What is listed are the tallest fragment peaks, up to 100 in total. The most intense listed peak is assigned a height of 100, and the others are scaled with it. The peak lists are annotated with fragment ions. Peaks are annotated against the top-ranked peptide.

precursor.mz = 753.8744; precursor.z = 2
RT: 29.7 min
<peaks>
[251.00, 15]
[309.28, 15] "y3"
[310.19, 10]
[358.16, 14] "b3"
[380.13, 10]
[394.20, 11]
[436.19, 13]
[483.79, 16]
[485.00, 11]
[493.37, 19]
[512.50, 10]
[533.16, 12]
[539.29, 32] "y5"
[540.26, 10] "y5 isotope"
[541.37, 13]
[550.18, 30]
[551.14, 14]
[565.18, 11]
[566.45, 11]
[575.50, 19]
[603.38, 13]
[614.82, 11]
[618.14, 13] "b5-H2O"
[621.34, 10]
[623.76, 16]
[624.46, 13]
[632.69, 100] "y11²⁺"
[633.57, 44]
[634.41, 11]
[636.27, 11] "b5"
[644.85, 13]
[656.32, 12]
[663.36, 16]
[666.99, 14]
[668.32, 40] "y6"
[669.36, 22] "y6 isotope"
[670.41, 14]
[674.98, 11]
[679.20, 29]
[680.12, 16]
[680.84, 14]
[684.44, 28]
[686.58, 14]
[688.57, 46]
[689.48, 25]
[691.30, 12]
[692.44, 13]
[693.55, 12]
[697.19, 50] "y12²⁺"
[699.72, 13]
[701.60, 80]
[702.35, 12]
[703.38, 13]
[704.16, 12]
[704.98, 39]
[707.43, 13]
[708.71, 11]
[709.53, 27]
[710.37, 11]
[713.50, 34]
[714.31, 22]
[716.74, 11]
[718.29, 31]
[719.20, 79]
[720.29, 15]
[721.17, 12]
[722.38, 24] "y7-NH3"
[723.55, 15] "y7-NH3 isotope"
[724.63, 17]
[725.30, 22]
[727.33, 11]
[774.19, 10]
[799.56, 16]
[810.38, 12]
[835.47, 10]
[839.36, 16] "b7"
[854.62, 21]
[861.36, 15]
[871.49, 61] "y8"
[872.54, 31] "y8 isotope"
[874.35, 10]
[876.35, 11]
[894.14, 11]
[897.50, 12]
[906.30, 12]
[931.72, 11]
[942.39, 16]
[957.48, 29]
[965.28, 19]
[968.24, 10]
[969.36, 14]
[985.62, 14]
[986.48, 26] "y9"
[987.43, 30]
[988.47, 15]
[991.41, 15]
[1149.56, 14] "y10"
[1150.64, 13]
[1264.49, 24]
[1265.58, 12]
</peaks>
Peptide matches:
- LEDYDK(+4)AETEASK(+4) (0.99)
Formula: C63H91[2H]8N15O27; Calculated monoisotopic mass: 1505.7337 Da; Share of listed intensity explained: 25%; Bonds covered: 8 of 12; From protein: Protein unc-45 homolog A (UNC45A, Q9H3U1); Position in protein: 71-83; Taxon: Homo sapiens

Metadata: The sample derives from Homo sapiens. The sample: strain: RPE-1; material: cell lysate; extract: GFP nanotrap immunoprecipitation; silac channels: GFP (light), GFP-SNX3 (medium), GFP-SNX12 (heavy). The digestion used trypsin. Instrument and fragmentation method: LTQ Orbitrap Velos, CID. Fragment tolerance: 0.5 m/z.